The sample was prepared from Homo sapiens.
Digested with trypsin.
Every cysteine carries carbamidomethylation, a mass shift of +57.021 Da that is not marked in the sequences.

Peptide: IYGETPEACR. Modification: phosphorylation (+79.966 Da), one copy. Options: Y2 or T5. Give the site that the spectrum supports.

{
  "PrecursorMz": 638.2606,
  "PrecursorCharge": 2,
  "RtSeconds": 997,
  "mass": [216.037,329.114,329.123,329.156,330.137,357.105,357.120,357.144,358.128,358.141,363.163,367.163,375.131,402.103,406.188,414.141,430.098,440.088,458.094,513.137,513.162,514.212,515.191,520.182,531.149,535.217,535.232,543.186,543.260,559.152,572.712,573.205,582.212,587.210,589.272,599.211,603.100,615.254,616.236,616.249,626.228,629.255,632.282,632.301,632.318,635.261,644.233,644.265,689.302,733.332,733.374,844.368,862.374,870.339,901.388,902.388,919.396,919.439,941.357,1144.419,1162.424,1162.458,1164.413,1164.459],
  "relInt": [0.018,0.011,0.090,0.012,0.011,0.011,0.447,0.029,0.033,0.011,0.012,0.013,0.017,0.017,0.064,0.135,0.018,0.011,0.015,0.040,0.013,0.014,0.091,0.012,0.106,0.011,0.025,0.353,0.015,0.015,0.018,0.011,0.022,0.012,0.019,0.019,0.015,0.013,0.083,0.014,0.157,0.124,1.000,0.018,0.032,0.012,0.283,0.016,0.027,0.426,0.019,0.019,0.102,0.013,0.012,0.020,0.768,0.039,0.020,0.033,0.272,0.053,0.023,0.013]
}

IY(+79.97)GETPEACR, modified at Y2. The site that agrees with b(2) at 357.120, y(6) at 733.332 and y(8) at 919.396 is Y2 and not T5.

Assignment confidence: 0.99
Matched peaks:
329.123,a(2)
357.120,b(2)
367.163,y(6)++
406.188,y(3)
414.141,b(3)
430.098,internal-Y(+79.97)GE
515.191,a(4)
531.149,internal-Y(+79.97)GET
535.232,y(4)
543.186,b(4)
572.712,y(9)-H2O++
573.205,y(9)-NH3++
589.272,parent-H3PO4++
615.254,y(5)-NH3
616.236,a(5)
626.228,b(5)-H2O
629.255,parent-H2O++
632.282,y(5)
644.233,b(5)
733.332,y(6)
844.368,y(7)-H2O
862.374,y(7)
870.339,b(7)
901.388,y(8)-H2O
919.396,y(8)
941.357,b(8)
1144.419,y(9)-H2O
1162.424,y(9)